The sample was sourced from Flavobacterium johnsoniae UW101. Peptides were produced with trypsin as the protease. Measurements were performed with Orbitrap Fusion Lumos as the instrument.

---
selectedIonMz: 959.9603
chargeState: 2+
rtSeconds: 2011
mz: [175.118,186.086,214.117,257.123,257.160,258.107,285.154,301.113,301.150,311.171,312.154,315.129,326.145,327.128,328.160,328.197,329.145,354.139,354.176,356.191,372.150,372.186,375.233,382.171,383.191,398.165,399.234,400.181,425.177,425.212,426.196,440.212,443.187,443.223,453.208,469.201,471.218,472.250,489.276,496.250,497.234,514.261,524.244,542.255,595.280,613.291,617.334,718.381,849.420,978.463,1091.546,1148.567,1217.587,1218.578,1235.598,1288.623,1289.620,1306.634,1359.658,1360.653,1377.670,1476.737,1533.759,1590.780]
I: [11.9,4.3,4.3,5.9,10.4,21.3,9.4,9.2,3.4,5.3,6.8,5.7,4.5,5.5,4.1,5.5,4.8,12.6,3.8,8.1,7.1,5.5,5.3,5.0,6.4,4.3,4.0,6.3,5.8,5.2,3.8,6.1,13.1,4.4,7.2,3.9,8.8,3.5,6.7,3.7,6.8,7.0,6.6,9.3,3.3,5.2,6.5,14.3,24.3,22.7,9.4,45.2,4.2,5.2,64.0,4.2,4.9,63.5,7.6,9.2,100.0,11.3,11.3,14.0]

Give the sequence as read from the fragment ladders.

A precursor at m/z 959.9603 with charge 2+ means a neutral mass of 1917.906 Da.

y ladder from the C-terminus, baseline water + proton = 19.018:
y1 175.118: +156.100 = R
y3 375.233: +200.115 = maybe L/I + S, or T + V; order not shown
y4 489.276: +114.043 = N
y5 617.334: +128.058 = Q
y6 718.381: +101.047 = T
y7 849.420: +131.039 = M
y8 978.463: +129.043 = E
y9 1091.546: +113.083 = L/I
y10 1148.567: +57.021 = G
y11 1235.598: +87.031 = S
y12 1306.634: +71.036 = A
y13 1377.670: +71.036 = A
y14 1476.737: +99.067 = V
y15 1533.759: +57.022 = G
y16 1590.780: +57.021 = G
Final y -> MH+: 328.13 = an open gap

Here is the b series, read from the N-terminus and starting from a proton (1.007):
b 258.107: +257.100 = maybe A + W, or C(+57.02) + P, or E + Q; order not shown
b 329.145: +71.038 = A
b 443.187: +114.042 = maybe N, or G + G
b 542.255: +99.068 = V
b 613.291: +71.036 = A

What the steps support is [257.100 Da]AGGVAASGLEMTQN[200.115 Da]R; they leave the rest open. Any L could be I.

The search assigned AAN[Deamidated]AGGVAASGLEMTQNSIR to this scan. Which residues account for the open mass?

The gap of 257.100 is AAN[Deamidated], calculated 257.101.
The gap of 200.115 is SI, calculated 200.116.
The peptide's calculated mass is 1917.921 Da.

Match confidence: fairly high
Marked peaks: 175.118 y1, 375.233 y3, 489.276 y4, 617.334 y5, 718.381 y6, 849.420 y7, 978.463 y8, 1091.546 y9, 1148.567 y10, 1235.598 y11, 1306.634 y12, 1377.670 y13, 1476.737 y14, 1533.759 y15, 1590.780 y16, 258.107 b3, 329.145 b4, 443.187 b6, 542.255 b7, 613.291 b8, 472.250 y4-17, 1217.587 y11-18, 1218.578 y11-17, 1288.623 y12-18, 1289.620 y12-17, 1359.658 y13-18, 1360.653 y13-17, 425.177 b6-18, 524.244 b7-18, 595.280 b8-18, 301.150 a4, 514.261 a7, 186.086 int. AGG, 214.117 int. GGV, 285.154 int. AGGV, 301.113 int. N[Deamidated]AGG, 315.129 int. AN[Deamidated]AG, 443.223 int. QNSI